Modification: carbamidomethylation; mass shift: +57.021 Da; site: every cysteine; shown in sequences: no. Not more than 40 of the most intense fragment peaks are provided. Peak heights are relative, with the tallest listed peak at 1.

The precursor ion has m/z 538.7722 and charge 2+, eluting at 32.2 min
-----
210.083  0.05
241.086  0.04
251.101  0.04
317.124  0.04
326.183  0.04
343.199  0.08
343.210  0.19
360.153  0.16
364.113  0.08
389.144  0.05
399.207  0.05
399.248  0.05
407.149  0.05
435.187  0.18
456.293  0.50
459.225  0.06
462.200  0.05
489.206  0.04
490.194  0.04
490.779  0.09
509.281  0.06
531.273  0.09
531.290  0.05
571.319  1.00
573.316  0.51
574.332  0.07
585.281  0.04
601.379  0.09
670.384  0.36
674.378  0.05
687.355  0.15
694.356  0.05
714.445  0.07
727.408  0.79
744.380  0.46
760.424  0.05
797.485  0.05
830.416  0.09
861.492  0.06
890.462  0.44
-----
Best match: ADYGVDIAPR
Match confidence: very strong, 99%
PTMs: none; Chemical formula: C47H73N13O16; Monoisotopic mass: 1075.5298 Da; Error: +0.0 ppm; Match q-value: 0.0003; Protein: Electron transfer flavoprotein subunit beta (CCNA_00764, A0A0H3C4K0); Protein positions: 205-214; Precursor neutral mass: 1075.530 Da; Cleavage: one end was not made by the enzyme
Peak labels: y3 343.210 | y4 456.293 | y5 571.319 | y6 670.384 | y7 727.408 | y8 890.462 | b4 407.149 | y3-NH3 326.183 | b4-H2O 389.144 | DYGV internal 435.187

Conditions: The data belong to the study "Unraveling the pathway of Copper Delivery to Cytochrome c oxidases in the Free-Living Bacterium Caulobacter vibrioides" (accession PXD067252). Organism of origin: Caulobacter vibrioides NA1000. The sample: strain: NA1000; material: whole cells. Protein cleavage by trypsin. The mass spectrometer used for acquisition was timsTOF Pro.